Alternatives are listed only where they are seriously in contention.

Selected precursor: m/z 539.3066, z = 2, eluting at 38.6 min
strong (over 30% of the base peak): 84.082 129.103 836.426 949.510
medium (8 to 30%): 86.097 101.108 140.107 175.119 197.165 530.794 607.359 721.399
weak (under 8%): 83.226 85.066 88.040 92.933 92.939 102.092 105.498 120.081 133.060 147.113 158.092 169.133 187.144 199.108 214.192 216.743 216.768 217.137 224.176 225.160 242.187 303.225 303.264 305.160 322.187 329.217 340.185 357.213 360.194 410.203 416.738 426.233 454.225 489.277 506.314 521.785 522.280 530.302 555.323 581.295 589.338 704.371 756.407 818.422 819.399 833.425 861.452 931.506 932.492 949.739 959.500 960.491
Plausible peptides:
1. KLDNTK[Propionyl]FR	0.90
Mods: propionylation on K6
Monoisotopic mass: 1076.5978 Da
Precursor mass error: +0.7 ppm
Intensity explained: 70%
Backbone bonds with an ion: 7 of 7
Precursor neutral mass: 1076.599 Da
Order not fixed by the main ion series: none
Matched peaks: 84.082 = imm K-17, 836.426 = y6, 949.510 = y7, 721.399 = y5, 530.794 = prec-17^2+, 175.119 = y1, 86.097 = imm L/I, 101.108 = a1, 607.359 = y4, 357.213 = b3, 506.314 = y3, 530.302 = prec-18^2+, 242.187 = b2, 819.399 = y6-17, 224.176 = b2-18, 322.187 = y2, 225.160 = b2-17, 704.371 = y5-17, 932.492 = y7-17, 214.192 = a2, 305.160 = y2-17, 489.277 = y3-17, 340.185 = b3-17, 410.203 = y6-17^2+, 88.040 = imm D, 818.422 = y6-18, 158.092 = y1-17, 931.506 = y7-18, 454.225 = b4-17, 120.081 = imm F, 329.217 = a3

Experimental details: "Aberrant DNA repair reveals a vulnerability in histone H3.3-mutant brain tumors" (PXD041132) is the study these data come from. The sample derives from Homo sapiens. Sample details: strain: U2OS; material: cells (histone gel bands from total extract). Enzyme used for proteolysis: trypsin. Fragmentation: HCD; instrument: Q Exactive HF.